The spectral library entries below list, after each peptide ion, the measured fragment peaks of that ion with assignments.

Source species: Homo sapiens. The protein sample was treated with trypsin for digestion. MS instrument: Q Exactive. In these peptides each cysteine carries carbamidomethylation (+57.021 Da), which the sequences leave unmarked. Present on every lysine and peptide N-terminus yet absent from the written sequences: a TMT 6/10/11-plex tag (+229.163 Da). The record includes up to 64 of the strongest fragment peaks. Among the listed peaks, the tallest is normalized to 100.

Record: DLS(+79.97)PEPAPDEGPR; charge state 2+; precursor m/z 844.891
	(152.06,100)
	(345.20,74) <b1>
	(230.17,71) <intact tag>
	(458.23,62) <y4>
	(329.19,62) <y3>
	(136.06,61)
	(527.30,52) <b3-H3PO4>
	(112.05,42)
	(796.40,38)
	(1065.50,36)
	(805.41,35)
	(838.40,34) <y8>
	(175.12,33) <y1>
	(1437.67,22)
	(458.28,22) <b2>
	(153.04,22)
	(312.05,20)
	(255.14,19) <y2-NH3>
	(440.23,17) <y4-H2O>
	(753.40,16) <b5-H3PO4>
	(376.28,15)
	(1247.61,15)
	(110.07,14)
	(545.31,14)
	(273.21,14)
	(330.06,14)
	(247.20,13)
	(115.09,13)
	(1064.50,12) <y10>
	(312.17,11) <y3-NH3>
	(430.28,11) <a2>
	(158.09,11) <y1-NH3>
	(248.18,10)
	(921.49,10) <b7-H3PO4>
	(530.28,10)
	(169.10,10)
	(1434.65,9)
	(725.40,9)
	(213.09,9)
	(111.04,9)
	(112.09,9) <R-NH3 immonium>
	(670.31,8) <y6>
	(612.28,8)
	(185.09,8)
	(893.49,8)
	(771.40,7)
	(738.41,7)
	(447.31,7)
	(1134.56,7)
	(212.14,7)
	(787.40,7)
	(241.08,6)
	(272.17,6) <y2>
	(173.15,6)
	(186.15,6)
	(1436.68,6)
	(176.16,6)
	(1419.66,6)
	(227.10,6)
	(749.99,6)
	(245.08,6)
	(517.32,6)
	(654.28,5)
	(625.36,5)
How sure: very high

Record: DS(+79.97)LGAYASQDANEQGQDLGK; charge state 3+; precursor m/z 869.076
	(230.17,100) <intact tag>
	(433.30,88) <y2>
	(546.38,61) <y3>
	(376.27,55) <y1>
	(661.41,46) <y4>
	(136.08,35) <Y immonium>
	(753.34,35) <b5>
	(688.33,34)
	(655.36,33) <b5-H3PO4>
	(846.49,31) <y6>
	(801.42,29)
	(345.20,28) <b1>
	(820.42,27)
	(175.12,25)
	(527.30,25) <b3-H3PO4>
	(414.22,24) <b2-H3PO4>
	(916.40,24) <b6>
	(889.46,23) <b7-H3PO4>
	(613.82,22)
	(480.28,22)
	(818.42,21) <b6-H3PO4>
	(627.37,18)
	(790.43,18)
	(682.30,17) <b4>
	(517.28,16)
	(244.09,16) <internal-QD>
	(559.29,15)
	(216.10,15) <internal-SQ>
	(226.08,15)
	(789.47,14) <y5>
	(836.44,14)
	(248.18,13)
	(987.44,13) <b7>
	(584.33,13) <b4-H3PO4>
	(888.41,13) <a6>
	(673.37,13)
	(533.27,12)
	(698.87,12)
	(240.10,12)
	(155.08,12)
	(297.12,12)
	(167.08,11)
	(185.09,11)
	(227.07,11)
	(1219.57,11) <b10-H3PO4>
	(662.81,11)
	(159.08,11) <internal-AS>
	(173.15,11)
	(186.09,11) <internal-AN>
	(273.21,11)
	(499.31,10)
	(110.07,10)
	(383.17,10)
	(176.16,9)
	(152.06,9)
	(641.83,9)
	(247.20,9)
	(317.20,9) <a1>
	(181.06,9)
	(402.16,9) <internal-ASQD>
	(649.86,9)
	(315.13,8) <internal-QDA>
	(298.10,8)
	(323.13,8)
How sure: very high

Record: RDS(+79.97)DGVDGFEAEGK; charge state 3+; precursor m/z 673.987
	(343.18,100) <b4-H3PO4++>
	(433.30,78) <y2>
	(230.17,73) <intact tag>
	(120.08,63) <F immonium>
	(633.38,52) <y4>
	(765.40,52)
	(285.66,42) <b3-H3PO4++>
	(562.34,42) <y3>
	(784.45,41)
	(478.74,37) <b7-H3PO4++>
	(294.67,37)
	(352.18,35)
	(251.15,33) <b2++>
	(471.31,32)
	(250.12,31)
	(376.28,31) <y1>
	(215.16,27)
	(307.18,26)
	(400.23,25)
	(656.39,24)
	(685.35,23) <b4-H3PO4>
	(668.35,23)
	(343.25,23)
	(167.08,22)
	(227.10,22)
	(226.12,22)
	(727.43,20)
	(762.42,20) <y5>
	(295.14,20)
	(897.54,20)
	(155.08,19)
	(175.12,19)
	(507.25,18) <b8-H3PO4++>
	(371.69,17) <b5-H3PO4++>
	(392.17,16) <b4++>
	(966.51,16) <y7>
	(343.66,15)
	(199.11,15)
	(744.41,15) <y5-H2O>
	(566.78,14)
	(383.20,14)
	(527.72,13) <b7++>
	(501.30,13) <b2>
	(487.74,13)
	(303.67,13)
	(278.11,13)
	(407.22,13)
	(195.08,13)
	(599.37,13)
	(544.33,12) <y3-H2O>
	(328.70,12)
	(173.09,12)
	(570.32,11) <b3-H3PO4>
	(456.21,11)
	(725.34,11)
	(177.10,10)
	(1237.63,10) <y10>
	(315.26,9)
	(406.17,9)
	(625.35,9)
	(869.54,9)
	(398.22,9)
	(783.41,9)
	(540.29,9)
How sure: very high

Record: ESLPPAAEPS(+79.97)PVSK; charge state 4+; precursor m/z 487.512
	(463.31,100) <y2>
	(446.24,85) <b2>
	(559.33,75) <b3>
	(230.17,54) <intact tag>
	(376.27,47) <y1>
	(438.77,41)
	(531.33,40) <a3>
	(756.44,35)
	(167.08,29)
	(351.18,29)
	(359.21,28) <b1>
	(195.08,25)
	(169.10,24) <internal-PA>
	(418.25,23) <a2>
	(562.37,17) <y3>
	(266.15,16) <internal-PPA>
	(240.13,16) <internal-PAA>
	(594.37,14)
	(175.12,14)
	(169.13,11)
	(331.22,11) <a1>
	(369.18,11) <internal-PAAE>
	(541.32,11) <b3-H2O>
	(141.10,11) <internal-PA-CO>
	(302.66,10)
	(248.18,10)
	(173.15,10)
	(428.23,9) <b2-H2O>
	(136.06,8)
	(466.23,8) <internal-PPAAE>
	(342.18,8)
	(447.77,8)
	(825.50,7) <y6-H3PO4>
	(115.09,7)
	(367.23,7)
	(263.66,7)
	(341.18,7)
	(634.39,7)
	(721.41,7)
	(226.12,7)
	(139.09,7)
	(328.69,7)
	(236.14,6)
	(335.21,6)
	(110.07,6)
	(352.23,6)
	(112.09,6)
	(438.27,6)
	(659.43,6) <y4>
	(265.06,6) <internal-PS(+79.97)>
	(214.13,6)
	(340.85,5)
	(317.70,5)
	(718.40,5)
	(227.10,5) <internal-EP>
	(176.16,5)
	(276.67,5)
	(447.31,4)
	(337.19,4) <internal-PPAA>
	(158.09,4)
	(326.19,4)
	(494.78,4)
	(120.08,4)
	(340.52,4)
How sure: very high